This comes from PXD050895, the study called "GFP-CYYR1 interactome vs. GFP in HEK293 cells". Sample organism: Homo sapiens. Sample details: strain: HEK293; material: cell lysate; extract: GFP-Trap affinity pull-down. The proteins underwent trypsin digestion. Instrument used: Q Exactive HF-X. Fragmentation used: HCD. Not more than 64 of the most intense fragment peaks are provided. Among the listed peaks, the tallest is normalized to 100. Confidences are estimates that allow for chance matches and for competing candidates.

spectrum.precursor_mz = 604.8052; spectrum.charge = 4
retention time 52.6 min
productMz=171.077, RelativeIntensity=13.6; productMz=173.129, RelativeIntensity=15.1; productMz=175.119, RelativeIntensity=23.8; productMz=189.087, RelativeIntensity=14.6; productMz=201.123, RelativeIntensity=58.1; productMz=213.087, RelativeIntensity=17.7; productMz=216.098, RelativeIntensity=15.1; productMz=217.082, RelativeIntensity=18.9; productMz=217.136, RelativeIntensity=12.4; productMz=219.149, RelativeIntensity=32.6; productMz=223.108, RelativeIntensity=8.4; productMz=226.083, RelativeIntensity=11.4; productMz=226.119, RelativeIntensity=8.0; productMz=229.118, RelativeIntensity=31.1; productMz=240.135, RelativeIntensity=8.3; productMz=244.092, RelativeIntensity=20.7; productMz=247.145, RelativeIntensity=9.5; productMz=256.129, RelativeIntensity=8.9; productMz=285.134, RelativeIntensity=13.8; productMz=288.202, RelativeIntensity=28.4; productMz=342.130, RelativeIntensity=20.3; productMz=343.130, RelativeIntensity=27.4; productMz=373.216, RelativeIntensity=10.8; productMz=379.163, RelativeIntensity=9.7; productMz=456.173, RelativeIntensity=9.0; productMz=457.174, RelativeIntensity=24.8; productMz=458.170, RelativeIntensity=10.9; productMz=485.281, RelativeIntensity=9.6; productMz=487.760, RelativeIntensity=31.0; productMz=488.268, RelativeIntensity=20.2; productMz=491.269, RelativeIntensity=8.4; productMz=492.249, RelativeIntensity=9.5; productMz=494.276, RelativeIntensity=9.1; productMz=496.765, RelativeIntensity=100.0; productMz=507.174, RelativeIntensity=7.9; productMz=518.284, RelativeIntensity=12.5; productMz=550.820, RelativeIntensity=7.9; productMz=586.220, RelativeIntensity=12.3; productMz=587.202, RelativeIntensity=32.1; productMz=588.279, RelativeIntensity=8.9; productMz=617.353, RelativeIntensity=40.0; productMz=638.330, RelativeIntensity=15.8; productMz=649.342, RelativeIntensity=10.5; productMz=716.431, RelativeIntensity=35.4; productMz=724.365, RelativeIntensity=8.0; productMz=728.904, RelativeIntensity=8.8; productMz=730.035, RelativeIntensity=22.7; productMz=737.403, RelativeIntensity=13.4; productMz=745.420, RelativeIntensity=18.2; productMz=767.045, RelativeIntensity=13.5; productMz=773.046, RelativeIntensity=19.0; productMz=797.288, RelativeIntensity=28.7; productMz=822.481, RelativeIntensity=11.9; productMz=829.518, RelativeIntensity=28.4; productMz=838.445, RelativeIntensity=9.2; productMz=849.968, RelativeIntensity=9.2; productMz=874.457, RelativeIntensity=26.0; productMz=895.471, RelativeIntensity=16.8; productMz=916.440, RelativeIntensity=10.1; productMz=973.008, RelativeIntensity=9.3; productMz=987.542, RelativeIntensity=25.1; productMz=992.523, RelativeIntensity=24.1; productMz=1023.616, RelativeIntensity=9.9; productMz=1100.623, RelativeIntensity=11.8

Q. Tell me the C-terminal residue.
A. Arginine, i.e. R.

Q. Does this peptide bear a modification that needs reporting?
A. Modifications to report: none.

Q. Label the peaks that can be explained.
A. 175.119 is y1, 201.123 is a2, 229.118 is b2, 288.202 is y2, 373.216 is y6++, 494.276 is y8++, 550.820 is y9++, 728.904 is y12++, 730.035 is y18+++, 745.420 is y6, 773.046 is y19+++, 849.968 is y14++, 874.457 is y7, 973.008 is y16++, 987.542 is y8, 1100.623 is y9

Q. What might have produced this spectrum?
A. {"VENEDMNKDQILLEKEAELR": 0.99}

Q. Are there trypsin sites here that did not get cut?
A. 2 altogether: after K8 and K15.